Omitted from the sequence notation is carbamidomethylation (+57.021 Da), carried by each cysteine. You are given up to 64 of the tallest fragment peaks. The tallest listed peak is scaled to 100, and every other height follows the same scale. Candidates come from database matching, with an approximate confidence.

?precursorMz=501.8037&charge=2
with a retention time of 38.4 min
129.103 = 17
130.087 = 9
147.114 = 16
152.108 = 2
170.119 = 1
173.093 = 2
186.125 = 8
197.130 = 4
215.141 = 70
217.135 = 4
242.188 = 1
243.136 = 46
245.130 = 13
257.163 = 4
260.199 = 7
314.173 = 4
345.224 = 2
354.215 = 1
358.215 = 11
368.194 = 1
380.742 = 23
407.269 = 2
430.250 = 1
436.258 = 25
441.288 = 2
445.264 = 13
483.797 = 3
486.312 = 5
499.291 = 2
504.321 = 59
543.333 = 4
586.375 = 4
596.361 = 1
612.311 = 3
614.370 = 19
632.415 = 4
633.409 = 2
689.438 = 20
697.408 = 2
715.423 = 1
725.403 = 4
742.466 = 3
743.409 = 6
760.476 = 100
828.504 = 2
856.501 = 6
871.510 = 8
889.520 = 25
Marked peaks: 129.103 [y1-H2O]; 130.087 [y1-NH3]; 147.114 [y1]; 186.125 [int(GK)]; 215.141 [a2]; 217.135 [int(PF-CO)]; 242.188 [y2-H2O]; 243.136 [b2]; 245.130 [int(PF)]; 257.163 [int(AGK)]; 260.199 [y2]; 314.173 [b3]; 345.224 [y6²⁺]; 354.215 [int(AGKP)]; 358.215 [int(PFI)]; 380.742 [y7²⁺]; 407.269 [y3]; 430.250 [int(GKPF)]; 436.258 [y8-H2O²⁺]; 445.264 [y8²⁺]; 486.312 [y4-H2O]; 499.291 [b5]; 504.321 [y4]; 632.415 [y5]; 689.438 [y6]; 715.423 [a7]; 725.403 [b7-H2O]; 743.409 [b7]; 760.476 [y7]; 828.504 [a8]; 856.501 [b8]; 871.510 [y8-H2O]; 889.520 [y8]
Ranking:
#1 LEAGKPFIK 0.99
Formula: C48H79N11O12
Bond coverage: 8 of 8
Protein match: Short/branched chain specific acyl-CoA dehydrogenase, mitochondrial (ACADSB, P45954)
Residues: 357-365
Organism: Homo sapiens
Measured neutral mass: 1001.593 Da
Stretches of unproven order: none

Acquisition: The biological source of the sample is Homo sapiens. Ion dissociation was performed by HCD.